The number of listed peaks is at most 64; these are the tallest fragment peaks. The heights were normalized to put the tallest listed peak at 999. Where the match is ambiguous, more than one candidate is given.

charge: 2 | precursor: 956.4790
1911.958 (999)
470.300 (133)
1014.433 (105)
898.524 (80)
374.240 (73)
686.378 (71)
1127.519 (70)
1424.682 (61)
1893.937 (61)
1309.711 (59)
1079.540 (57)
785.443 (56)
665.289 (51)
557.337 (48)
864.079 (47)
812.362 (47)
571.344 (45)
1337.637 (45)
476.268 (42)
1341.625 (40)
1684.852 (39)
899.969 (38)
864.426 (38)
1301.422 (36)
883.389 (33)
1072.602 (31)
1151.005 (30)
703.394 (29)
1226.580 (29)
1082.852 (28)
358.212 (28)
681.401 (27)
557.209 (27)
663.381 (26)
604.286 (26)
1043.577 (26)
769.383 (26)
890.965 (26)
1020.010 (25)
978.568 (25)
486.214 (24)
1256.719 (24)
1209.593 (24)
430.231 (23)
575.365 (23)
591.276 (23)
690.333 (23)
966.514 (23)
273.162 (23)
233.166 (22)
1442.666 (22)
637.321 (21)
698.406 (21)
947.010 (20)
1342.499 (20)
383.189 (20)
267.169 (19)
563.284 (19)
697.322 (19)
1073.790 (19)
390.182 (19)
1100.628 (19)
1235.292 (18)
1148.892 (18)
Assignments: y5 = 665.29; y6 = 812.36; y7 = 883.39; y8 = 1014.43; y9 = 1127.52; y10 = 1226.58; y11 = 1341.63; y12 = 1442.67; b4 = 470.30; b5 = 571.34; b6 = 686.38; b7 = 785.44; b8 = 898.52; y13-H2O^2 = 769.38; p = 1911.96
Suggested sequence: DLKITDVIMAFQAMC[Carbamidomethyl]R
Estimated probability: 99%
Calculated mass: 1910.9416 Da; Precursor mass error: +0.9 ppm; Explained intensity: 55%; Bonds covered: 8 of 15; From protein: Myosin-11 (MYH11, P35749); Residues: 783-798; Taxon: Homo sapiens; Measured neutral mass: 1910.943 Da; Order taken from the database: D1-I4, Q12-R16

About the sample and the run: Origin (species): Homo sapiens. Proteins were subjected to digestion with trypsin. Instrument for these spectra: timsTOF Pro. Where isotope peaks gave a fragment's charge, it was converted to its singly charged m/z.